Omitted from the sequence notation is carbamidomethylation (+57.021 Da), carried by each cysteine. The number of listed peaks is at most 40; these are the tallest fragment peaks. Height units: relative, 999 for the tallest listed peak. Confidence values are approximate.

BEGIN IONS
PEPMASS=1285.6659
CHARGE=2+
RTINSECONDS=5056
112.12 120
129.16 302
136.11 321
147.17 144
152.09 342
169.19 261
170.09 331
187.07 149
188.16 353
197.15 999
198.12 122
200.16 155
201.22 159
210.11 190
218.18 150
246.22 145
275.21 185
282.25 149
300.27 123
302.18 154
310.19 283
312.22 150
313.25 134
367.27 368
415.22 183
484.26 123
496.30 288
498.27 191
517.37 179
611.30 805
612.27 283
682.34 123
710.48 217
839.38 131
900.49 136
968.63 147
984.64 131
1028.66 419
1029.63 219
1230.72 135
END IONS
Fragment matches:
mz,ion
147.17,y1
218.18,y2
275.21,y3
517.37,y5
1028.66,y9
1230.72,y11
197.15,b2
310.19,b3
367.27,b4
496.30,b5
611.30,b6
710.48,b7
839.38,b8
968.63,b9
129.16,y1-H2O
200.16,y2-H2O
201.22,y2-NH3
112.12,a1
169.19,a2
282.25,a3
682.34,a7
612.27,b6 13C
1029.63,y9 13C
Suggested sequence: (+26)-LGIGEDVEEMLQSDLRLELEGAK
How sure: strong
Also possible: -
Modifications: an acetaldehyde adduct on the N-terminus
Calculated monoisotopic mass: 2569.2945 Da
Mass error: +8.8 ppm
Matched intensity: 65%
Species: Escherichia coli
Measured neutral mass: 2569.317 Da

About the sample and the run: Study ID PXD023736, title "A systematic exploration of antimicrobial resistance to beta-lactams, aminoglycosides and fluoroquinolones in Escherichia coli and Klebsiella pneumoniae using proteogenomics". The origin of the sample is Escherichia coli. The protease here was trypsin. Instrument and fragmentation method: Orbitrap Fusion Lumos, HCD. Expect fragment mass errors of up to 0.5 m/z.